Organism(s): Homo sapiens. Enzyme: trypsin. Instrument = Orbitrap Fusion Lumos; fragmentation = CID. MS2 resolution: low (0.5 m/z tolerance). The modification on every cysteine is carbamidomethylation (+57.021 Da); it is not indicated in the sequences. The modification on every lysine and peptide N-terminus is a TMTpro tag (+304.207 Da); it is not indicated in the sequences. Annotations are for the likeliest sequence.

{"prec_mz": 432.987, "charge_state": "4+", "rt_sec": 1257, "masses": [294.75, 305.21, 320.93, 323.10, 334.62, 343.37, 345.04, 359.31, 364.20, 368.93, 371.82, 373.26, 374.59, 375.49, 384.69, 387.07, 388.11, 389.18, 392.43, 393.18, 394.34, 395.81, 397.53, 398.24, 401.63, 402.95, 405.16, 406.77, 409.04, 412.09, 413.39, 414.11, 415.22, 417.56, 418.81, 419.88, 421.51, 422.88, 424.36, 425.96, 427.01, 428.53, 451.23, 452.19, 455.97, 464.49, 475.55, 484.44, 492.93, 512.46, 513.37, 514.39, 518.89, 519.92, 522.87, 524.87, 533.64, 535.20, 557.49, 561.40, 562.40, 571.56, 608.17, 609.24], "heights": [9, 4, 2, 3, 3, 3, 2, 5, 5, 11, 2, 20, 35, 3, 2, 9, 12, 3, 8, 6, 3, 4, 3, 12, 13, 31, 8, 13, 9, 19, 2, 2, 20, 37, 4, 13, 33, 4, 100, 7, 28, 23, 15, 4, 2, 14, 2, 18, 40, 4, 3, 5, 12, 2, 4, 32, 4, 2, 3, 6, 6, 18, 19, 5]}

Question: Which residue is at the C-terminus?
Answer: K = lysine.

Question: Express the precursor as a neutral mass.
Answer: 1727.919 Da, which is the difference m/z − 1.00728 multiplied by 4.

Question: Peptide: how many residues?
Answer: Residues: 10.

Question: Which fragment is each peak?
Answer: 451.23 y1, 294.75 y2²⁺, 464.49 y5²⁺, 492.93 y6²⁺, 374.59 y7³⁺, 608.17 b3, 373.26 b4²⁺, 401.63 b5²⁺, 428.53 p-H2O⁴⁺, 452.19 y1 M+1, 609.24 b3 M+1

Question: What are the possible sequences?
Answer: {"STDHGPQNHK": 0.95}

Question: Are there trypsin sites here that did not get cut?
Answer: It has none.

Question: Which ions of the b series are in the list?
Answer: b3, b4 and b5.

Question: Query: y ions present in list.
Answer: y1, y2, y5, y6 and y7.

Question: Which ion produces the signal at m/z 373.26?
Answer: m/z 373.26 is assigned as b4²⁺, that is, the first 4 residues (STDH), charge 2+.